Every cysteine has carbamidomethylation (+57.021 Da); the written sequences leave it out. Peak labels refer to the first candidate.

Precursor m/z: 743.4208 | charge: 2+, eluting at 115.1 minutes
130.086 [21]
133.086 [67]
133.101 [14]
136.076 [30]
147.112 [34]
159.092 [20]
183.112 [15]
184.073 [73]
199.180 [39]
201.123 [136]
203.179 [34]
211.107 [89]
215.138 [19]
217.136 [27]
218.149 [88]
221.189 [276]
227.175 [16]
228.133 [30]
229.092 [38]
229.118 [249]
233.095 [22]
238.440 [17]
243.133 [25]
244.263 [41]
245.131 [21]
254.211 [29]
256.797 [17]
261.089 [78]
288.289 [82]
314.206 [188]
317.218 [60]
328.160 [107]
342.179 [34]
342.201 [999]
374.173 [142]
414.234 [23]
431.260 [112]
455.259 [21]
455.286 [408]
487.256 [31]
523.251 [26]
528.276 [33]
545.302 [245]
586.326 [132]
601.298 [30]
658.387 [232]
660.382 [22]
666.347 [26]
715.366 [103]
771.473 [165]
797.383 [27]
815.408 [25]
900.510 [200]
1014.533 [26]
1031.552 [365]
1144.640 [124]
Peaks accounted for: y1 147.112, y2 218.149, y3 317.218, y4 431.260, y5 545.302, y6 658.387, y7 771.473, y8 900.510, y9 1031.552, y10 1144.640, b2 229.118, b3 342.201, b4 455.286, b5 586.326, b6 715.366, y1-17 130.086, y4-17 414.234, y5-17 528.276, y9-17 1014.533, b2-18 211.107, a2 201.123, a3 314.206, int LI-28 199.180, int EL-28 215.138, int IM-28 217.136, int LI 227.175, int IN 228.133, int NN 229.092, int ME-28 233.095, int EL 243.133, int IM 245.131, int ME 261.089, int NNV 328.160, int INN 342.179, int IME 374.173, int LINN 455.259, int LIME 487.256
Sequence: [Formyl]-TVLIMELINNVAK (90%)
Modified residues: formylation on the N-terminus
Chemical formula: C66H116N16O20S
Monoisotopic mass: 1484.8273 Da
Precursor error: -0.1 ppm
Explained intensity: 84%
Protein match: ATP synthase F(1) complex catalytic subunit beta, mitochondrial (Atp5f1b, P56480)
Location: 213-225
Measured neutral mass: 1484.827 Da
Residues the ladder does not order: T1-V2

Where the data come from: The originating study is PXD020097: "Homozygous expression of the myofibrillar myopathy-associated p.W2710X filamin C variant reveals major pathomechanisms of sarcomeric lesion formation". Derived from Mus musculus. The peptides result from digestion with trypsin. Note that the instrument was Q Exactive.